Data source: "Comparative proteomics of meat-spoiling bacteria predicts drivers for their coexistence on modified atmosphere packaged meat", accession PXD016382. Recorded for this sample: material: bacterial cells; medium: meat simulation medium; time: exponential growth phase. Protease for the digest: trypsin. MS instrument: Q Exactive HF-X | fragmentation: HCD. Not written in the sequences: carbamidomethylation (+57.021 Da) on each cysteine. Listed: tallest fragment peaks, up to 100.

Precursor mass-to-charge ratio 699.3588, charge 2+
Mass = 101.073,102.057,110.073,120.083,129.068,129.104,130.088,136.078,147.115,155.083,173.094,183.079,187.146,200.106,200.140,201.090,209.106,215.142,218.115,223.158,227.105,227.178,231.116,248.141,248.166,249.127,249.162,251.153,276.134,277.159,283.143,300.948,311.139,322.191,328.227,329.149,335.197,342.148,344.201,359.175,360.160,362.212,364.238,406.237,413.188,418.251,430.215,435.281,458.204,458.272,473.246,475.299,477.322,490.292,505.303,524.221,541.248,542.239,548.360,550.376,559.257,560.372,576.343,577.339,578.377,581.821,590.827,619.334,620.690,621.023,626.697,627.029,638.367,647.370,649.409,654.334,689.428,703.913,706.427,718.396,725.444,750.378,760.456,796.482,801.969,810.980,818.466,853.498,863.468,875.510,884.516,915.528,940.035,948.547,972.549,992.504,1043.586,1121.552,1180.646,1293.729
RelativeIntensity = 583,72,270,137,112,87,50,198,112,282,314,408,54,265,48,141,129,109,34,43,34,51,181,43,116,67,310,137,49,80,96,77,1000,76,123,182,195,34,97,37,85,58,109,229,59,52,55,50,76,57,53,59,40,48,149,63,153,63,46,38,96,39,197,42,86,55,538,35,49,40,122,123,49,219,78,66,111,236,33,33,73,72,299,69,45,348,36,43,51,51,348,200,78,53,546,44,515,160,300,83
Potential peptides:
#1 YIEELMETLEK: highly likely, 90%
Monoisotopic mass: 1396.6796 Da; Share of listed intensity explained: 10%; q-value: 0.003; Protein: Thioredoxin reductase (trxB, A0AAW9K8Y7); Location: 305-315; Protein's organism: Carnobacterium maltaromaticum; Measured neutral mass: 1396.703 Da; Stretches of unproven order: Y1-I2, T8-E10
Ions assigned:
ion	m/z
a2	249.16
imm Y	136.08
y9	1121.55
y1	147.12
y1-H2O	129.10
b2	277.16
y6	750.38
imm E	102.06
y7	863.47
y1-NH3	130.09
y4	490.29
y8	992.50
y5	619.33
Further peaks fit a co-eluting peptide: EAQFTLLLHAGPEIAVASTK/3 at m/z 699.39, with b2 201.09, b3 329.15, y3 335.20, y4 406.24, y5 505.30, y6 576.34, y7 689.43, y8 818.47, y9 915.53, y10 972.55, y11 1043.59, y12 1180.65, y13 1293.73